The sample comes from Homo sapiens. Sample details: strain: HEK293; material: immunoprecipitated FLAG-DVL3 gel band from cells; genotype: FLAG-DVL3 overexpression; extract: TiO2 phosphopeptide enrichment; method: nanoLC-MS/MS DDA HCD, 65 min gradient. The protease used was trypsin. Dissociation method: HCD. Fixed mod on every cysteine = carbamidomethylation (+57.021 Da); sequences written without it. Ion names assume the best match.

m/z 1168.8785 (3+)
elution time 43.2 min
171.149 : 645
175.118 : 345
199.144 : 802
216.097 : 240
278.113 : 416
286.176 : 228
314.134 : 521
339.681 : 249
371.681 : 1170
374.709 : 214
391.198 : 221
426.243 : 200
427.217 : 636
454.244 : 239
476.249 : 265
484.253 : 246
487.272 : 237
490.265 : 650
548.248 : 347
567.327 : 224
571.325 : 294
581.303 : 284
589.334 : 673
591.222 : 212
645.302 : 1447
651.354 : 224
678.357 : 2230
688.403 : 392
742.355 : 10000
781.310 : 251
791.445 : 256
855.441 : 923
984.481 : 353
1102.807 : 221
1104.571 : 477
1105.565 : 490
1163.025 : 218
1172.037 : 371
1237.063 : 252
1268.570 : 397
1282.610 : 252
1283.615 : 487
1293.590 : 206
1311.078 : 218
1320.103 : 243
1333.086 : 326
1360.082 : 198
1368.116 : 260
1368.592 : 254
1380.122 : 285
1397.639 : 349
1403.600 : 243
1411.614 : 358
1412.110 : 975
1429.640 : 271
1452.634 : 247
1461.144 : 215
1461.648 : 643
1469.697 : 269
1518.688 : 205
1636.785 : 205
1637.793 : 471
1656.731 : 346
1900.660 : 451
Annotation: 175.118 y1; 548.248 y4; 645.302 y5; 742.355 y6; 371.681 y6++; 855.441 y7; 984.481 y8; 1282.610 y11; 1397.639 y12; 199.144 b2; 286.176 b3; 484.253 y4-CH4SO; 581.303 y5-CH4SO; 678.357 y6-CH4SO; 339.681 y6-CH4SO++; 791.445 y7-CH4SO; 1104.571 y10-CH4SO; 454.244 b4-H2O; 567.327 b5-H2O; 171.149 a2; 314.134 int PSE; 427.217 int PSEL; 591.222 int PFCAD; 1105.565 y10-CH4SO 13C
Peptide: VVSWLVSAEGSHPDPAPFCADNPSELPPPM[+15.9949]ER [90%]
PTMs: oxidation on M30
Theoretical neutral mass: 3503.6126 Da
Error: +0.3 ppm
Backbone bonds with an ion: 10 of 31
Neutral mass: 3503.614 Da